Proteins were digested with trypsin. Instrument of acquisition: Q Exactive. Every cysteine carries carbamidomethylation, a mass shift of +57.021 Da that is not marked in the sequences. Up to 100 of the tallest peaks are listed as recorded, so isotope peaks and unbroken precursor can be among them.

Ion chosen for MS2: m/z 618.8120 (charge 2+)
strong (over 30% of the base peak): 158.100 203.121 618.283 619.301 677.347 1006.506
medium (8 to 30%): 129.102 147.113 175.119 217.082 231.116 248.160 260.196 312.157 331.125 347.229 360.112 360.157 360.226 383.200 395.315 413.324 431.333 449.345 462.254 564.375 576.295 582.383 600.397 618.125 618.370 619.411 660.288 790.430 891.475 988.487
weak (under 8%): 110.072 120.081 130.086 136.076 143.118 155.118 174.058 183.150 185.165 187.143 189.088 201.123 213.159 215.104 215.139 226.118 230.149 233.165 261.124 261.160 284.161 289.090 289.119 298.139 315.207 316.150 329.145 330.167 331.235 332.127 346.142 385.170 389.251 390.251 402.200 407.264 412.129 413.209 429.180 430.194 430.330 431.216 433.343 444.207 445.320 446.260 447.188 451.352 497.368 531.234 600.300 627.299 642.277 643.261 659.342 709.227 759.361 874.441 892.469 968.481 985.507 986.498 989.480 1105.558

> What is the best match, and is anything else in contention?
* MVDTITNDVTK, probability 99%

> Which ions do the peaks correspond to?
147.113 = y1, 248.160 = y2, 347.229 = y3, 462.254 = y4, 576.295 = y5, 677.347 = y6, 790.430 = y7, 891.475 = y8, 1006.506 = y9, 1105.558 = y10, 231.116 = b2, 346.142 = b3, 447.188 = b4, 129.102 = y1-H2O, 130.086 = y1-NH3, 230.149 = y2-H2O, 659.342 = y6-H2O, 330.167 = y6-H2O++, 874.441 = y8-NH3, 988.487 = y9-H2O, 429.180 = b4-H2O, 203.121 = a2, 187.143 = internal TI-CO, 189.088 = internal DT-CO, 201.123 = internal VT, 215.104 = internal VD, 215.139 = internal TI, 217.082 = internal DT, 298.139 = internal VDT-H2O, 316.150 = internal VDT, 329.145 = internal NDV, 331.125 = internal TND, 430.194 = internal TNDV, 431.216 = internal DTIT, 444.207 = internal ITND, 332.127 = internal TND 13C